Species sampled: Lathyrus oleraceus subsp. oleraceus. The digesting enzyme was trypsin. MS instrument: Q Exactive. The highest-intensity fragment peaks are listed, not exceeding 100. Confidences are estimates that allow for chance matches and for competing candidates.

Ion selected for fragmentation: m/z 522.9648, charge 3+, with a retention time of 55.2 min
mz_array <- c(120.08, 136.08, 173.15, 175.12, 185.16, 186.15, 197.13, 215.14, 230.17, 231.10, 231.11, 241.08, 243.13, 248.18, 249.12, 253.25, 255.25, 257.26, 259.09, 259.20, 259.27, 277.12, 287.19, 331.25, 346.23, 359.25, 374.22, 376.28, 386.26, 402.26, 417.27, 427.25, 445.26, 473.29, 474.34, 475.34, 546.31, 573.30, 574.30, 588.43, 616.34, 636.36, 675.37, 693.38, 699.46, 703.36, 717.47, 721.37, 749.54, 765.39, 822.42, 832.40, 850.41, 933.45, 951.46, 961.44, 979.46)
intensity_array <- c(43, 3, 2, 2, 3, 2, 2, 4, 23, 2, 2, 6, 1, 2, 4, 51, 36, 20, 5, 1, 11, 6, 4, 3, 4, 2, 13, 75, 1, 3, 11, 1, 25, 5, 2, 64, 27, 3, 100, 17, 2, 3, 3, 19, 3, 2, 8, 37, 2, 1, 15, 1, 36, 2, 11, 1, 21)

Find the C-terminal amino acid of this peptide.
Lysine, i.e. K.

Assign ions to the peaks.
y1 +K(tmt) 376.28, y2 +V 475.34, y3 +L 588.43, y4 +E 717.47, b1 +(tmt)-G 287.19, b2 +S 374.22, b3 +A 445.26, b4 +E 574.30, b5 +F 721.37, b6 +E 850.41, b7 +E 979.46, y1-NH3 359.25, y4-H2O 699.46, b3-H2O 427.25, b5-H2O 703.36, b6-H2O 832.40, b7-H2O 961.44, a1 259.20, a2 346.23, a3 417.27, a4 546.31, a5 693.38, a6 822.42, a7 951.46, internal-EL-CO 215.14, internal-EE-CO 231.10, internal-EE-H2O 241.08, internal-EL 243.13, internal-EF-CO 249.12, internal-EE 259.09, internal-EF 277.12, immonium F 120.08, cleaved tag 230.17

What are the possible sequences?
{"(tmt)-GSAEFEELVK(tmt)": "99%"}

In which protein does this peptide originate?
Seed linoleate 9S-lipoxygenase-3 (LOX1.3, P09918, Pisum sativum), residues 742 to 751; the same sequence is also encoded elsewhere (other genes: 2).

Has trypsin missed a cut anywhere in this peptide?
No site was missed.

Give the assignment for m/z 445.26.
Ion b3 is the peak at m/z 445.26: the first 3 residues (GSA), charge 1+.

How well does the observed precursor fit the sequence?
With a calculated m/z of 522.9642, the error comes to +1.2 ppm.